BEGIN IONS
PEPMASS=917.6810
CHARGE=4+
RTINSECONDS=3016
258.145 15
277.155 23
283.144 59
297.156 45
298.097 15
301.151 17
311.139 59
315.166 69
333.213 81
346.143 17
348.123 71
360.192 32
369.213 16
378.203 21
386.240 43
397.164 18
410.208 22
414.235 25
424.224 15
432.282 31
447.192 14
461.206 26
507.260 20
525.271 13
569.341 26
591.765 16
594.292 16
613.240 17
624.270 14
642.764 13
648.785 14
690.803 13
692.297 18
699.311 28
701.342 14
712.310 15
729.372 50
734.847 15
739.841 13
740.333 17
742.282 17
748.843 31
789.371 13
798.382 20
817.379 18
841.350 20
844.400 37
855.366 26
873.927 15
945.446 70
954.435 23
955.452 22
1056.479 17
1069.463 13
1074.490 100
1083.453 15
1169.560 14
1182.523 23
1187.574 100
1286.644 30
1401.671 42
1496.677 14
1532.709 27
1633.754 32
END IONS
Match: LSNVNQM(+15.99)EHGETGVVFYLTMDVLETDC(+57.02)HVVSK
Match probability: 95%
Mods: oxidation on M7 and carbamidomethylation on C27
Molecular formula: C157H247N41O54S3
Monoisotopic mass: 3666.7004 Da
Ions assigned: internal TGV at 258.15 | internal YL at 277.16 | internal FY-CO at 283.14 | b3-H2O at 297.16 | internal C(+57.02)H at 298.10 | internal SNV at 301.15 | internal FY at 311.14 | b3 at 315.17 | y3 at 333.21 | internal MDV at 346.14 | internal TMD at 348.12 | internal YLT-H2O at 360.19 | internal YLT at 378.20 | a4 at 386.24 | internal C(+57.02)HV at 397.16 | internal VFY at 410.21 | b4 at 414.24 | internal FYL at 424.22 | y4 at 432.28 | internal TMDV at 447.19 | internal LTMD at 461.21 | internal FYLT at 525.27 | y5 at 569.34 | y10++ at 594.29 | y12++ at 701.34 | y6 at 729.37 | y14++ at 817.38 | y7 at 844.40 | y15++ at 873.93 | y8 at 945.45 | y16++ at 955.45 | y9-H2O at 1056.48 | y9 at 1074.49 | y10-H2O at 1169.56 | y10 at 1187.57 | y11 at 1286.64 | y12 at 1401.67 | y13 at 1532.71 | y14 at 1633.75

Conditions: The study examines how the fish pathogen Vibrio anguillarum adapts its proteome to conditions mimicking vibriosis: growth phase, oxidative stress, iron limitation and exposure to salmon serum (complement). Cell pellets and secretomes were profiled by label-free proteomics. Experimental condition: organism: Vibrio anguillarum. The protein sample was treated with trypsin for digestion. Fragmentation by HCD; spectra measured on Q Exactive.